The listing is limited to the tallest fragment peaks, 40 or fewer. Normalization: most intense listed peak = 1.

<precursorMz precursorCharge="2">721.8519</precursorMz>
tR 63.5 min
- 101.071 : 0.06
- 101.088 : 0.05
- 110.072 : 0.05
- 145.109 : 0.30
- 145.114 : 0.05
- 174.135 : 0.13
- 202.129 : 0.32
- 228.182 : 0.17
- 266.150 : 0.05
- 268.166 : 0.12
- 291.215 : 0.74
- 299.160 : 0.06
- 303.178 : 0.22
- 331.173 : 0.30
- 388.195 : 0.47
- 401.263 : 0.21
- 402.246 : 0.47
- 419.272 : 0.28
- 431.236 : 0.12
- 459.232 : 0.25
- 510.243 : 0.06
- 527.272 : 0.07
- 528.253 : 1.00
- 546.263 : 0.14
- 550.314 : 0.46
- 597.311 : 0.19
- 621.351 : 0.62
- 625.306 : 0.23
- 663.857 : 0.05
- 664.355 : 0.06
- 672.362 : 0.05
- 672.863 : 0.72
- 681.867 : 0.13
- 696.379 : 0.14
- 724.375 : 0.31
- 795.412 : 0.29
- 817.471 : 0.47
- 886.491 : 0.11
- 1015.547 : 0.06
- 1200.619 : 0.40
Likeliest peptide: [iTRAQ4plex]-GTQVSC[Carbamidomethyl]SC[Carbamidomethyl]QK[iTRAQ4plex] 0.99
Modified residues: an iTRAQ 4-plex tag on the N-terminus, carbamidomethylation on C6, carbamidomethylation on C8 and an iTRAQ 4-plex tag on K10 | Formula: C51[13C]6H99N17[15N]2O20S2 | Calculated mass: 1441.6897 Da | Matched intensity: 29% | Organism: Mus musculus | Neutral mass: 1441.689 Da
Ions assigned: imm Q = 101.071, whole tag = 145.109, a1 = 174.135, b1 = 202.129, y1 = 291.215, b2 = 303.178, y2-H2O = 401.263, y2-NH3 = 402.246, y2 = 419.272, b3 = 431.236

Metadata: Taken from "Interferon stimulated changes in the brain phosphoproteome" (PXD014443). Sample from Mus musculus. Recorded for this sample: material: primary astrocytes; extract: singly phosphorylated peptides; fraction: 2. Digestion was done with trypsin. Instrument of acquisition: Q Exactive.